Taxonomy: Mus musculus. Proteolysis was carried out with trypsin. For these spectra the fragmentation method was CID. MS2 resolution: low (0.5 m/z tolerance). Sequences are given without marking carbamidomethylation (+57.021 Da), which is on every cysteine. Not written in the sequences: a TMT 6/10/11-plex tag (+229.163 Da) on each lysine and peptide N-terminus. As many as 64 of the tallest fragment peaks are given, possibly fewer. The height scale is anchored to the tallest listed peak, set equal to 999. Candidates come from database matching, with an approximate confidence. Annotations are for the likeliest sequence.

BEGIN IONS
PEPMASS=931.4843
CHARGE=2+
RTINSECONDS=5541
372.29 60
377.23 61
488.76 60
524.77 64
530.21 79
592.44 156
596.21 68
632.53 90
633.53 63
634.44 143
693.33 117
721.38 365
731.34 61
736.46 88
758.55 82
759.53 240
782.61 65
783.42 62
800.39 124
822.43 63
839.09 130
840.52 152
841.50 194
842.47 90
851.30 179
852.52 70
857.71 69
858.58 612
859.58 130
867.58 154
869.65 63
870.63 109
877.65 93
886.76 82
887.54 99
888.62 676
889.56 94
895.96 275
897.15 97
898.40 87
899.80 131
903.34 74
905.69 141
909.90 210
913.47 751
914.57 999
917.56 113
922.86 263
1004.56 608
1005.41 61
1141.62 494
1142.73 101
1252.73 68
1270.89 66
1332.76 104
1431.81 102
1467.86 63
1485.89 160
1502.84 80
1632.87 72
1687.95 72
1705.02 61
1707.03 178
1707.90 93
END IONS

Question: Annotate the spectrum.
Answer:
377.23,b1
592.44,b3
721.38,b4
800.39,b5-H2O
840.52,y8-H2O
841.50,y8-NH3
842.47,y8-NH3 M+1
858.58,y8
859.58,y8 M+1
889.56,b6
922.86,precursor-H2O++
1004.56,b7
1005.41,b7 M+1
1141.62,y11
1142.73,y11 M+1
1252.73,y12-H2O
1270.89,y12
1332.76,b10
1431.81,b11
1467.86,y14-H2O
1485.89,y14
1502.84,b12
1687.95,b14

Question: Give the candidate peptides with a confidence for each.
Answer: FSQEPADQTVVAGQR, very strong